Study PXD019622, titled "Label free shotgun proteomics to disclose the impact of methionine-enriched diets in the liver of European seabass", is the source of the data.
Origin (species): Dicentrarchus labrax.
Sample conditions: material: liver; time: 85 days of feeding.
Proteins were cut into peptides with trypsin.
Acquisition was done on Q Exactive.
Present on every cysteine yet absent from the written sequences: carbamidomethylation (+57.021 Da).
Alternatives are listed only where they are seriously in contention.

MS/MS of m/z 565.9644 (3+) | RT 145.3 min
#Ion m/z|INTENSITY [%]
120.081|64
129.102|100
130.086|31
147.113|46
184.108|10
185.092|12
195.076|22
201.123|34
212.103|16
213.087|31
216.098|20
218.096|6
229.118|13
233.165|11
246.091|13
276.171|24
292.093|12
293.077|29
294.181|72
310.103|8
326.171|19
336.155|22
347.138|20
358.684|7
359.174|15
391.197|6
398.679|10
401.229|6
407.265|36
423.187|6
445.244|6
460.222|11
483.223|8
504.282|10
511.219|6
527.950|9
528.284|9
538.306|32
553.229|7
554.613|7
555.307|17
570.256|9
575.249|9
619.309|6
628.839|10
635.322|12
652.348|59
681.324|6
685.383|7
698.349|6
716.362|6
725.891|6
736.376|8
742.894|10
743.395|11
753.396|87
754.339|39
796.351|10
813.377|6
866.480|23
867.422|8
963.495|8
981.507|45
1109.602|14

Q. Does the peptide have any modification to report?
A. No modifications to list.

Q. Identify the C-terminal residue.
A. K (lysine).

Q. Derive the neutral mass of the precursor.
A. 1694.871 Da. Working: subtract the proton mass 1.00728 from the m/z, then multiply by 3.

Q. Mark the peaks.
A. 147.113 -> y1; 294.181 -> y2; 407.265 -> y3; 538.306 -> y4; 652.348 -> y5; 753.396 -> y6; 866.480 -> y7; 981.507 -> y8; 1109.602 -> y9; 555.307 -> y9²⁺; 628.839 -> y10²⁺; 685.383 -> y11²⁺; 742.894 -> y12²⁺; 527.950 -> y13³⁺; 212.103 -> b2; 129.102 -> y1-H2O; 130.086 -> y1-NH3; 276.171 -> y2-H2O; 635.322 -> y5-NH3; 736.376 -> y6-NH3; 963.495 -> y8-H2O; 195.076 -> b2-NH3; 310.103 -> b3-NH3; 423.187 -> b4-NH3; 570.256 -> b5-NH3; 698.349 -> b6-NH3; 813.377 -> b7-NH3; 184.108 -> a2; 185.092 -> internal PD-CO; 201.123 -> internal DL-CO; 213.087 -> internal PD; 216.098 -> internal TN; 218.096 -> internal NM-CO; 229.118 -> internal DL; 246.091 -> internal NM; 326.171 -> internal PDL; 347.138 -> internal TNM; 359.174 -> internal NML; 391.197 -> internal FKD; 460.222 -> internal ITNM; 504.282 -> internal DLFK; 716.362 -> internal PDLFKD; 120.081 -> imm. F; 528.284 -> y13³⁺ isotope; 743.395 -> y12²⁺ isotope

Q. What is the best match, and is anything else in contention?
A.
1. NPDLFKDITNMLFK | confident